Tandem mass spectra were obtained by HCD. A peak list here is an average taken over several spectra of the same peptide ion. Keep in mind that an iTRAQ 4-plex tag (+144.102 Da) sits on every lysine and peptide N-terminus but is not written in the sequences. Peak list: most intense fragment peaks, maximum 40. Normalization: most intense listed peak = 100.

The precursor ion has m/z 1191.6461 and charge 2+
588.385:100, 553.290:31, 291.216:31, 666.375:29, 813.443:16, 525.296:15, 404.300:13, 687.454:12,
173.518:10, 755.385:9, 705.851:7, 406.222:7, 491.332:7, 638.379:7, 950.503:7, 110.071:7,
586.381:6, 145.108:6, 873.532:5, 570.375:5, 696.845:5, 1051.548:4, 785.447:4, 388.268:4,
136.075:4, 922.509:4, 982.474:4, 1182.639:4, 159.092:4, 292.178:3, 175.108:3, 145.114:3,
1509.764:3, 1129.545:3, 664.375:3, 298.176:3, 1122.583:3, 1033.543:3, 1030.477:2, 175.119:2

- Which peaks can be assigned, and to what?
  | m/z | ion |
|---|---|
| 110.071 | imm H |
| 145.108 | cleaved tag |
| 159.092 | imm W |
| 291.216 | y(1) |
| 292.178 | b(1) |
| 298.176 | int PSI |
| 404.300 | y(2) |
| 406.222 | b(2) |
| 491.332 | y(3) |
| 525.296 | a(3) |
| 553.290 | b(3) |
| 570.375 | y(4)-H2O |
| 588.385 | y(4) |
| 638.379 | a(4) |
| 666.375 | b(4) |
| 687.454 | y(5) |
| 696.845 | b(11)-H2O²⁺ |
| 705.851 | b(11)²⁺ |
| 755.385 | b(12)²⁺ |
| 785.447 | a(5) |
| 813.443 | b(5) |
| 873.532 | y(6) |
| 922.509 | a(6) |
| 950.503 | b(6) |
| 1033.543 | b(7)-H2O |
| 1051.548 | b(7) |
| 1122.583 | b(8) |
| 1182.639 | precursor-H2O²⁺ |
| 1509.764 | b(12) |

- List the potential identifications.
  FNFLFHTASSNVWVPSIK, 0.99

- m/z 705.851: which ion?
  The signal at m/z 705.851 is annotated b(11)²⁺: the first 11 residues (FNFLFHTASSN), charge 2+.

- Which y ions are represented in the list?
  y1, y2, y3, y4, y5 and y6.

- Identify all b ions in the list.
  b1, b2, b3, b4, b5, b6, b7, b8, b11 and b12.

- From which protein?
  Plasmepsin III (PMIII, Q8IM15), residues 152 to 169.